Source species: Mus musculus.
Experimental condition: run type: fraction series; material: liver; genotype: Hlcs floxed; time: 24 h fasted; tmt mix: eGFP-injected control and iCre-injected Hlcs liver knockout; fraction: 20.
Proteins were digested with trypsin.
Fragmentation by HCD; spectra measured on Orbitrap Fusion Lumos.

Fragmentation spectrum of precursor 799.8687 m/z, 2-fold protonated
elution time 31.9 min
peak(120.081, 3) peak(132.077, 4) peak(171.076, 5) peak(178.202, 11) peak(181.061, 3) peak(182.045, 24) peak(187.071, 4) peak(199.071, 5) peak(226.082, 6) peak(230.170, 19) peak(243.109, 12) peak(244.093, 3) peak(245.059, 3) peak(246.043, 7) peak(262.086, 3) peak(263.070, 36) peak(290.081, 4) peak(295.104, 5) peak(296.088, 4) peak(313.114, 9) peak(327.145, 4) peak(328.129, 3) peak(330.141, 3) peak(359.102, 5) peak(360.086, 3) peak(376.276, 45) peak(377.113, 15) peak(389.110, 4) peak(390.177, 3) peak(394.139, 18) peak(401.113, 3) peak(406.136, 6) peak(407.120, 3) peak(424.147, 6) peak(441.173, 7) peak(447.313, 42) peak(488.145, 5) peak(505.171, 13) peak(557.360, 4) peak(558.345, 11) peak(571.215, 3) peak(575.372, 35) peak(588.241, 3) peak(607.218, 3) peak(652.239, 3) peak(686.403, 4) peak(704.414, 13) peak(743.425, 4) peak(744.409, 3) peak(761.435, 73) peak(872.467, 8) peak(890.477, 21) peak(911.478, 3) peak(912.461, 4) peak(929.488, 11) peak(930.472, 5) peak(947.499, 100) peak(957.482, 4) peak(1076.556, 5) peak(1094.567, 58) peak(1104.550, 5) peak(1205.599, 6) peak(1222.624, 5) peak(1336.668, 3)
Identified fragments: 376.28: y1+ +K[+229.1629], 447.31: y2+ +A, 575.37: y3+ +Q, 704.41: y4+ +E, 761.44: y5+ +G, 890.48: y6+ +E, 947.50: y7+ +G, 1094.57: y8+ +F, 1222.62: y9+ +Q, 1336.67: y10+ +N, 263.07: b2+ +DM[+15.9949], 377.11: b3+ +N, 505.17: b4+ +Q, 652.24: b5+ +F, 557.36: y3-H2O+, 558.35: y3-NH3+, 686.40: y4-H2O+, 743.43: y5-H2O+, 744.41: y5-NH3+, 872.47: y6-H2O+, 929.49: y7-H2O+, 930.47: y7-NH3+, 1076.56: y8-H2O+, 1205.60: y9-NH3+, 199.07: b2-CH4SO+, 245.06: b2-H2O+, 313.11: b3-CH4SO+, 359.10: b3-H2O+, 360.09: b3-NH3+, 441.17: b4-CH4SO+, 488.15: b4-NH3+, 588.24: b5-CH4SO+, 187.07: int GE, 226.08: int GEG-H2O, 243.11: int NQ, 244.09: int GEG, 262.09: int M[+15.9949]N, 390.18: int NQF, 120.08: Imm-F, 230.17: cleaved tag
ID: DM[+15.9949]NQFGEGEQAK[+229.1629], 0.99
Elemental formula: C63[13C]4H104N17[15N]O25S; Theoretical neutral mass: 1597.7245 Da; Precursor error: -1.0 ppm; Intensity explained: 82%; From protein: Vigilin (Hdlbp, Q8VDJ3); Position in protein: 91-102; Taxon: Mus musculus; Residues whose order the peaks leave open: D1-M2